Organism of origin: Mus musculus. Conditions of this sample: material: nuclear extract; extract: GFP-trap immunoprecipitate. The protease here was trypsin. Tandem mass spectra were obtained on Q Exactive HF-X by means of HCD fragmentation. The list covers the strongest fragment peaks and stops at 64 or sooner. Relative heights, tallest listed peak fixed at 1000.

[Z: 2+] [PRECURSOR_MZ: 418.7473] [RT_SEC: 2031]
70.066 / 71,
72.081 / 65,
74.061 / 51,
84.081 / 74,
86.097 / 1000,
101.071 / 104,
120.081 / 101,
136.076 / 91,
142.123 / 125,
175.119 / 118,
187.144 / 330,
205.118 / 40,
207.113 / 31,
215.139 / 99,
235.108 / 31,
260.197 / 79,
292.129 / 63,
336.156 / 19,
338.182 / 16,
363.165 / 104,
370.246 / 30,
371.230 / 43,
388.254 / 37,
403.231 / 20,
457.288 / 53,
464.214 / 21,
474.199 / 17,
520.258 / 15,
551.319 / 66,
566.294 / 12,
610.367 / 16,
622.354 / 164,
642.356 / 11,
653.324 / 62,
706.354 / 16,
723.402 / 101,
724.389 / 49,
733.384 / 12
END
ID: LTAYQLK
Conf.: 99%
Calculated monoisotopic mass: 835.4804 Da | Mass error: -0.4 ppm | Cleavages seen: 5 of 6 | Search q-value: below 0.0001 | Protein match: Telomeric repeat-binding factor 1 (Terf1, P70371) | Position in protein: 102-108 | Precursor neutral mass: 835.480 Da | Stretches of unproven order: L6-K7
Marked peaks: 74.061 Imm-T, 84.081 Imm-K-NH3, 86.097 Imm-L/I, 101.071 Imm-Q, 136.076 Imm-Y, 187.144 a2+, 207.113 int AY-CO, 215.139 b2+, 235.108 int AY, 260.197 y2+, 292.129 int YQ, 336.156 int TAY, 363.165 int AYQ, 370.246 y3-H2O+, 371.230 y3-NH3+, 388.254 y3+, 464.214 int TAYQ, 551.319 y4+, 622.354 y5+, 723.402 y6+